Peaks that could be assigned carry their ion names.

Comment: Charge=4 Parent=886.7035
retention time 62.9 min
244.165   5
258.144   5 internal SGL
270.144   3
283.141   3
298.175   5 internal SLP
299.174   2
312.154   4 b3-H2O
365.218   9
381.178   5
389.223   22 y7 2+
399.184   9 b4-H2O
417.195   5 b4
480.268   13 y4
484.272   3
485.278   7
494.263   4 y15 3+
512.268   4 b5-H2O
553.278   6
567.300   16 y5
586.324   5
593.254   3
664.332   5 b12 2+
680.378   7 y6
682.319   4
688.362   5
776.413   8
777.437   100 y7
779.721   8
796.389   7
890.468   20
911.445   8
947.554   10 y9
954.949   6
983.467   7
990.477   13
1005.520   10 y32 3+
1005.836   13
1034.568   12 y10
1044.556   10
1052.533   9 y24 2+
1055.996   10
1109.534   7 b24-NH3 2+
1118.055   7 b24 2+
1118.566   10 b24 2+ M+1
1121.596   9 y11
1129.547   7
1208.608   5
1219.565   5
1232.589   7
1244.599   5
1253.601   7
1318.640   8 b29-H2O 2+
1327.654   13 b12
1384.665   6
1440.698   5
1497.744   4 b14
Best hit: ESLSLPSHPLEHLGPALGGGGGGNTSSSGLPLSPAHR
Estimated probability: 0.90
Alternatives: none
PTMs: none; Chemical formula: C152H243N47O51; Calculated mass: 3542.7866 Da; Precursor mass error: -0.5 ppm; Intensity explained: 58%; Backbone bonds with an ion: 14 of 36; From protein: Regulation of nuclear pre-mRNA domain-containing protein 2 (Rprd2, Q6NXI6); Location: 1376-1412; Taxon: Mus musculus; Stretches of unproven order: E1-S4, P6-H12, P15-G22, G23-N24, T25-S26, G29-L30, P34-R37

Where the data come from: This sample is of Mus musculus origin. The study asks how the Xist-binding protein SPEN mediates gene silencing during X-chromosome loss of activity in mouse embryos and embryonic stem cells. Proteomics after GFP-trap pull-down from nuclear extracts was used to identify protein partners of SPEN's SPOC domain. Conditions of this sample: material: nuclear extract; extract: GFP-trap immunoprecipitate. The digestion used trypsin. Instrument: Q Exactive HF-X (fragmentation by HCD).